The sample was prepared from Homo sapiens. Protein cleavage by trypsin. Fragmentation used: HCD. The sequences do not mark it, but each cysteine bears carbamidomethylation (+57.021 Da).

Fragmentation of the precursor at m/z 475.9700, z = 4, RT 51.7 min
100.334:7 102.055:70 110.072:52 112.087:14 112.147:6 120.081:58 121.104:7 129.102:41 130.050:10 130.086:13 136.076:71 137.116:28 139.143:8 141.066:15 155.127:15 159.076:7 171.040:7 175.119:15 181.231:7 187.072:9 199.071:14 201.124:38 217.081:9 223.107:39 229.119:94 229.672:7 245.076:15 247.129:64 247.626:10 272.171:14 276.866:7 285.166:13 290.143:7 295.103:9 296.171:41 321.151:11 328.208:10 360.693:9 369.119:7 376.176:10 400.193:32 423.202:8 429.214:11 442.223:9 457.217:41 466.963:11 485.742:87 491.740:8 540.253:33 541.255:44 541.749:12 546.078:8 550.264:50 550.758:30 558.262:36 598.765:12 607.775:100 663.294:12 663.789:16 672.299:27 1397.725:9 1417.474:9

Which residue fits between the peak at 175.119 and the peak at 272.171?
The spacing of 97.052 matches proline (P), whose residue mass is 97.053.

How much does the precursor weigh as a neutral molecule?
Using (m/z − 1.00728) × 4, the mass is 1899.851 Da.

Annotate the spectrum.
y1 175.119
y2 272.171
y4^2 296.171
y5^2 360.693
y6^2 442.223
y7^2 485.742
y8^2 550.264
y9^2 607.775
y10^2 672.299
b2 285.166
b3 400.193
b4 457.217
b5 558.262
y8-H2O^2 541.255
y8-NH3^2 541.749
y9-H2O^2 598.765
y10-H2O^2 663.294
y10-NH3^2 663.789
b5-H2O 540.253
internal GT-H2O 141.066
internal GT 159.076
internal ES-H2O 199.071
internal ES 217.081
internal ED 245.076
immonium E 102.055
immonium R-NH3 112.087
immonium Y 136.076

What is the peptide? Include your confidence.
RQN[+0.9840]GTEDESYEYRPR
Assignment confidence: 98%

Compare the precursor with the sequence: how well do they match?
The calculated m/z is 475.9660, so the error is +8.5 ppm.